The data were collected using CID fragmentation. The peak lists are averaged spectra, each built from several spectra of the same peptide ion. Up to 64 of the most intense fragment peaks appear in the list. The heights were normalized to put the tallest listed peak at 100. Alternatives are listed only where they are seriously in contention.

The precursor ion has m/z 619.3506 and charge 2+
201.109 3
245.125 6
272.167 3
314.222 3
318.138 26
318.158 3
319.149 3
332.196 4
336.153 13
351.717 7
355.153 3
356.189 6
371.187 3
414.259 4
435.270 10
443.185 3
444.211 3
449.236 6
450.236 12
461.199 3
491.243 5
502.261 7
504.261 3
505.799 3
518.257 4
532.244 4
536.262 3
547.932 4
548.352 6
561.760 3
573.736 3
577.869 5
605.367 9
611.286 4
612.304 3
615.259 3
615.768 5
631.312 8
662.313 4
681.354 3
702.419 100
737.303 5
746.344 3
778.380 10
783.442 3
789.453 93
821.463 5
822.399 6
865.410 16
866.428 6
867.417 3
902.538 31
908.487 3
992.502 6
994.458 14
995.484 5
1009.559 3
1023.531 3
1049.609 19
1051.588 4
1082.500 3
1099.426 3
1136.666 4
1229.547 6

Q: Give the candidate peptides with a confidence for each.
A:
  TSFLSPGIIFR (confident)

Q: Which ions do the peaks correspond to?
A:
* 702.42 = y6
* 789.45 = y7
* 902.54 = y8
* 318.14 = b3-H2O
* 1049.61 = y9
* 336.15 = b3
* 435.27 = y3
* 605.37 = y5
* 351.72 = y6++
* 449.24 = b4
* 548.35 = y4
* 1136.67 = y10
* 518.26 = b5-H2O
* 536.26 = b5

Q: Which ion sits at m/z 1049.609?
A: The ion y9 gives the peak at m/z 1049.609; it corresponds to the last 9 residues (FLSPGIIFR), charge 1+.

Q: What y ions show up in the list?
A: y3, y4, y5, y6, y7, y8, y9 and y10.

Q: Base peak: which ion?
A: The peak at m/z 702.419 belongs to y6, i.e. the last 6 residues (PGIIFR), charge 1+.

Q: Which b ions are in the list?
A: b3, b4 and b5.